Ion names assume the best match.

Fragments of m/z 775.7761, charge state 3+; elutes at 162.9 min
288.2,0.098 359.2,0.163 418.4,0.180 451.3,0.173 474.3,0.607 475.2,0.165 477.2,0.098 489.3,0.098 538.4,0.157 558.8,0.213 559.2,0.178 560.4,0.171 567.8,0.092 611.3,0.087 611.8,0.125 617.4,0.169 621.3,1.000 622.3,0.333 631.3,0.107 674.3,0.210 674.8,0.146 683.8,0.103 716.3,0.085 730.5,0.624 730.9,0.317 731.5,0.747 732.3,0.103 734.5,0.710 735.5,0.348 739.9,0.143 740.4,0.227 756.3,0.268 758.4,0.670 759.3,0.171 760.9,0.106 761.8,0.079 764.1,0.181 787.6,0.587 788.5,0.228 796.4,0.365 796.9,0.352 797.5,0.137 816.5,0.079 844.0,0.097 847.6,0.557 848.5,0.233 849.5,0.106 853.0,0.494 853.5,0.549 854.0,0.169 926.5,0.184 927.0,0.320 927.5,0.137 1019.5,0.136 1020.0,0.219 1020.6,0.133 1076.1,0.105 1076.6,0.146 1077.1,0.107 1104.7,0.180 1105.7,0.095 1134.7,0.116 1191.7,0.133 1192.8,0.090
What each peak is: [(288.2, "y2"), (359.2, "y3"), (474.3, "y4"), (621.3, "y5"), (734.5, "y6"), (847.6, "y7"), (1104.7, "y10"), (1191.7, "y11"), (418.4, "b1"), (489.3, "b2"), (617.4, "b4"), (730.5, "b5"), (787.6, "b6"), (1134.7, "b9"), (611.3, "b10++"), (739.9, "b13++"), (796.4, "b14++"), (853.0, "b15++"), (927.0, "b16++"), (1076.1, "b19++"), (730.9, "b13-H2O++"), (844.0, "b15-H2O++"), (475.2, "y4 13C"), (622.3, "y5 13C"), (735.5, "y6 13C"), (788.5, "b6 13C"), (848.5, "y7 13C"), (1105.7, "y10 13C"), (1192.8, "y11 13C")]
Rank 1: (+304.21)-IAAGLGPSYSGSLLLFDALR - very strong, 99%
Mods: a TMTpro tag on the N-terminus | Theoretical neutral mass: 2324.3065 Da | Explained intensity: 56% | Cleavages seen: 14 of 19 | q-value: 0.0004 | Taxon: Homo sapiens

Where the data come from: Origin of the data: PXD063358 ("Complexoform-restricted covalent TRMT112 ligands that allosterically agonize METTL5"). Sample: Homo sapiens. Experimental condition: strain: Ramos; material: cells; extract: streptavidin enrichment of probe-labelled proteins (protein-directed ABPP); method: TMT multiplex, MS3, Orbitrap; multiplexed conditions: DMSO or competitors FWG-1A, FWG-1B, FWG-2A, FWG-2B (50 µM, 3 h) followed by alkyne probes FWG-3A, FWG-3B, FWG-4A, FWG-4B (10 µM, 1 h); fraction: 01. Protease used: trypsin. The experiment used CID for fragmentation. The fragment scans are low resolution (about ±0.5 m/z).